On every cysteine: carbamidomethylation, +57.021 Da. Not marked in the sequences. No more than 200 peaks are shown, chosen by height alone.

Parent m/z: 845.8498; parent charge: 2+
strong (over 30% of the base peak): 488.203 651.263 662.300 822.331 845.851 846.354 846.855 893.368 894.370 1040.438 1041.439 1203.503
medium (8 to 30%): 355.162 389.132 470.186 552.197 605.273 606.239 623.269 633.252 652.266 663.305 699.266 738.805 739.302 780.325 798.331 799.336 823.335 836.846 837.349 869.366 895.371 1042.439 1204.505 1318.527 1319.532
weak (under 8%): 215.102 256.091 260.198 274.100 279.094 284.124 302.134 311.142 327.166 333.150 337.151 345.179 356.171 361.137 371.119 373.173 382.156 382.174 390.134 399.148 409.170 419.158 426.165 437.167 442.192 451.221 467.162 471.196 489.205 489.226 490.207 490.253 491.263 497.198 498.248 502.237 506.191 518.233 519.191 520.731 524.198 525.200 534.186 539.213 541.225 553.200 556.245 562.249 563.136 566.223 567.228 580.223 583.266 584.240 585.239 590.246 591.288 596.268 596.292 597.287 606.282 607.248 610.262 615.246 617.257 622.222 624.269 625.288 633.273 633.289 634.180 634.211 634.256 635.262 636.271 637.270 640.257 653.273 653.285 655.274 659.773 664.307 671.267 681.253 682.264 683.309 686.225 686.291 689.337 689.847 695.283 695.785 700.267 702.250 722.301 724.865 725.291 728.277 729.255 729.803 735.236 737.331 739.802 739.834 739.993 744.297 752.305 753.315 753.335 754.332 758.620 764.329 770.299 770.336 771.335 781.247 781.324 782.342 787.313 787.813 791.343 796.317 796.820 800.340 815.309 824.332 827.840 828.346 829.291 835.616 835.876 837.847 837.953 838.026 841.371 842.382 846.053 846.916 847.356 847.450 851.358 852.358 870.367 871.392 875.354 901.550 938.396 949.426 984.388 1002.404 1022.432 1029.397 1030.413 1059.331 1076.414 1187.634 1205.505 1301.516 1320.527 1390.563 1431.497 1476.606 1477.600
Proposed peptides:
1. VDSADYFACGDDDIK, secure
Modifications: only the fixed ones; Explained intensity: 81%; Bond coverage: 12 of 14; Measured neutral mass: 1689.685 Da
Marked peaks: 215.102 [b2] | 260.198 [y2] | 284.124 [b3-H2O] | 302.134 [b3] | 311.142 [YF internal] | 345.179 [a4] | 355.162 [b4-H2O] | 373.173 [b4] | 382.174 [YFA internal] | 389.132 [DSAD internal] | 390.134 [DSAD internal isotope] | 426.165 [DYF internal] | 437.167 [SADY internal] | 470.186 [b5-H2O] | 488.203 [b5] | 489.205 [b5 isotope] | 490.207 [b5 2nd isotope] | 490.253 [y4] | 605.273 [y5] | 606.282 [y5 isotope] | 623.269 [a6] | 624.269 [a6 isotope] | 633.252 [b6-H2O] | 651.263 [b6] | 652.266 [b6 isotope] | 653.273 [b6 2nd isotope] | 659.773 [y11++] | 662.300 [y6] | 663.305 [y6 isotope] | 664.307 [y6 2nd isotope] | 695.283 [y12++] | 695.785 [y12++ isotope] | 729.803 [y13-H2O++] | 738.805 [y13++] | 739.302 [y13++ isotope] | 739.802 [y13++ 2nd isotope] | 770.336 [a7] | 780.325 [b7-H2O] | 781.324 [b7-H2O isotope] | 787.313 [y14-H2O++] | 787.813 [y14-H2O++ isotope] | 796.317 [y14++] | 796.820 [y14++ isotope] | 798.331 [b7] | 799.336 [b7 isotope] | 800.340 [b7 2nd isotope] | 822.331 [y7] | 823.335 [y7 isotope] | 824.332 [y7 2nd isotope] | 836.846 [precursor-H2O++] | 837.349 [precursor-H2O++ isotope] | 837.847 [precursor-H2O++ 2nd isotope] | 841.371 [a8] | 842.382 [a8 isotope] | 845.851 [precursor++] | 846.354 [precursor++ isotope] | 846.855 [precursor++ 2nd isotope] | 847.356 [precursor++ 3rd isotope] | 851.358 [b8-H2O] | 852.358 [b8-H2O isotope] | 869.366 [b8] | 870.367 [b8 isotope] | 875.354 [y8-H2O] | 893.368 [y8] | 894.370 [y8 isotope] | 895.371 [y8 2nd isotope] | 1022.432 [y9-H2O] | 1029.397 [b9] | 1040.438 [y9] | 1041.439 [y9 isotope] | 1042.439 [y9 2nd isotope] | 1203.503 [y10] | 1204.505 [y10 isotope] | 1205.505 [y10 2nd isotope] | 1301.516 [y11-NH3] | 1318.527 [y11] | 1319.532 [y11 isotope] | 1320.527 [y11 2nd isotope] | 1431.497 [b13] | 1476.606 [y13] | 1477.600 [y13 isotope]

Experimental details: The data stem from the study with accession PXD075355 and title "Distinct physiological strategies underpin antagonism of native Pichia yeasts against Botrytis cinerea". Species listed for the study: Pichia kudriavzevii and Pichia kluyveri. Experimental condition: material: cells from culture; treatment: mono-culture. Protease: trypsin. Analysis was carried out on timsTOF Pro.